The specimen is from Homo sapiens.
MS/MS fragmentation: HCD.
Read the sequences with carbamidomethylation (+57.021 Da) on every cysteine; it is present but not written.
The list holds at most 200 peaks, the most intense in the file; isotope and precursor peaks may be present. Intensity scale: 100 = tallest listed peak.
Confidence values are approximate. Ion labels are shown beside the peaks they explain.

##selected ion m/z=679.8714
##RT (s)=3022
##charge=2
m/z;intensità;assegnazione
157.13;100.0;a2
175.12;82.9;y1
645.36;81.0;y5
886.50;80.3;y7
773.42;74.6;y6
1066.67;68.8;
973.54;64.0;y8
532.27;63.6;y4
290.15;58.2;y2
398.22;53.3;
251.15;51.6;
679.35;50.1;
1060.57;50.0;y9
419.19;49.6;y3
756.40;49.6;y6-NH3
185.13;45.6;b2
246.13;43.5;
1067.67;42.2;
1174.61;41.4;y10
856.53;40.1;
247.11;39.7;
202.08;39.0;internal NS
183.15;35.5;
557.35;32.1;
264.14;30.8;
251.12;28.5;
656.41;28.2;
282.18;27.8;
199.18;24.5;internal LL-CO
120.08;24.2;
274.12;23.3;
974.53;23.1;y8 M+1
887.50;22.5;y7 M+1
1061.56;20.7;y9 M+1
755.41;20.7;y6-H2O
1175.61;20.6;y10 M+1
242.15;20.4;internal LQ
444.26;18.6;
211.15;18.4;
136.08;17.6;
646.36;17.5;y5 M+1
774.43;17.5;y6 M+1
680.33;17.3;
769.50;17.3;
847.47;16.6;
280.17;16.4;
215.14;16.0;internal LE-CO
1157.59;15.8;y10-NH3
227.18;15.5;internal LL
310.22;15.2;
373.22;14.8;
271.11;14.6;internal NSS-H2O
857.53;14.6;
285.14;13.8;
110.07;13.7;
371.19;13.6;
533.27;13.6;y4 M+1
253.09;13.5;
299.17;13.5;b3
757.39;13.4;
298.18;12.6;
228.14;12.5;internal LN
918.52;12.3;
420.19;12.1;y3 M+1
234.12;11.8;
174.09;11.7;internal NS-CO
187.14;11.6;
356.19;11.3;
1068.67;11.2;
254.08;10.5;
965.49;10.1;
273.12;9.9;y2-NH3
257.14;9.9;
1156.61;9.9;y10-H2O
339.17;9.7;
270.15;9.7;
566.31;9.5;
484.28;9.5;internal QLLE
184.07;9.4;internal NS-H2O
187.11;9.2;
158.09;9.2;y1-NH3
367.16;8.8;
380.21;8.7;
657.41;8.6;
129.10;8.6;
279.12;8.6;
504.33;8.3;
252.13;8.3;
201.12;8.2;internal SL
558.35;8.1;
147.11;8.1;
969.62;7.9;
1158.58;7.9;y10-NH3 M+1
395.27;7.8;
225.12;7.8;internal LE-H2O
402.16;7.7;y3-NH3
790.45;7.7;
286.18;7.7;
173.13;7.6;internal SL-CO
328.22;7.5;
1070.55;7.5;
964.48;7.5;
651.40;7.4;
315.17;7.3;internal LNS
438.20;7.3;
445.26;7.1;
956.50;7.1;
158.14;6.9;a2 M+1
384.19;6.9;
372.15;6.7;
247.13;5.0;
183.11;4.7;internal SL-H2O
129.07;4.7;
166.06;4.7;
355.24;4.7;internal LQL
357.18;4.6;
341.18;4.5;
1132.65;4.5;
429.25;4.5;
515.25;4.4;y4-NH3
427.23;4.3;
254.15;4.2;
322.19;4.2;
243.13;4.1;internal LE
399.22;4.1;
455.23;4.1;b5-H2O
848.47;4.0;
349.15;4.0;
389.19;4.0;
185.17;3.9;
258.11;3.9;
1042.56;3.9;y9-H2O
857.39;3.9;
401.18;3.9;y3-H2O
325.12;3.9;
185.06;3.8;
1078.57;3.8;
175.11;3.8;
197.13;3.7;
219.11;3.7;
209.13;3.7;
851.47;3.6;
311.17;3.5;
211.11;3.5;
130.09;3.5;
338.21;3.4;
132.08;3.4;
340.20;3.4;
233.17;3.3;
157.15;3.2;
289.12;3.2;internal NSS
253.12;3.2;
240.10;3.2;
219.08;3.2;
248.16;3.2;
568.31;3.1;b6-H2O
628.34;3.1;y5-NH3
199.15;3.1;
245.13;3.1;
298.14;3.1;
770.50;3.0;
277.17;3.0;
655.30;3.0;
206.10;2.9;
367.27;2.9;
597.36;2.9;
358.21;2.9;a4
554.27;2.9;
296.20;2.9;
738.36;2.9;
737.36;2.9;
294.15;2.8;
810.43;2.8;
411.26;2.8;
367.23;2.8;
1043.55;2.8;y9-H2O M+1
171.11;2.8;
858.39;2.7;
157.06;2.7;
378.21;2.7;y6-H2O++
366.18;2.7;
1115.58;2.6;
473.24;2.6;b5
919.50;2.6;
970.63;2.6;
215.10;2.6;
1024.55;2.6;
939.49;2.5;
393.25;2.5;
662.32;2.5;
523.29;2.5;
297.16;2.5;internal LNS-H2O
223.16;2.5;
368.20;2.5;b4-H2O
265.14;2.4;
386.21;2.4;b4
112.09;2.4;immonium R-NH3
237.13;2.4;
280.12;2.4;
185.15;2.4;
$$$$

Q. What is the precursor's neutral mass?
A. Mass (neutral) 1357.728 Da, computed as (m/z − 1.00728) × 2.

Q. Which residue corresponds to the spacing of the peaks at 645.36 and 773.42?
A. The residue mass of glutamine (Q) is 128.06, which matches the gap of 128.06.

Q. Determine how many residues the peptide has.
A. It contains 12 residues.

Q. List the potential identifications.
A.
1. ALNSSLQLLEDR [0.99]

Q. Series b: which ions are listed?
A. b2, b3, b4 and b5.

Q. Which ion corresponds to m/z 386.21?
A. That peak, m/z 386.21, is b4: the first 4 residues (ALNS), charge 1+.

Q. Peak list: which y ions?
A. y1, y2, y3, y4, y5, y6, y7, y8, y9 and y10.

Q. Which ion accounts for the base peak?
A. For m/z 157.13, the assignment is a2: the first 2 residues (AL), charge 1+, minus CO.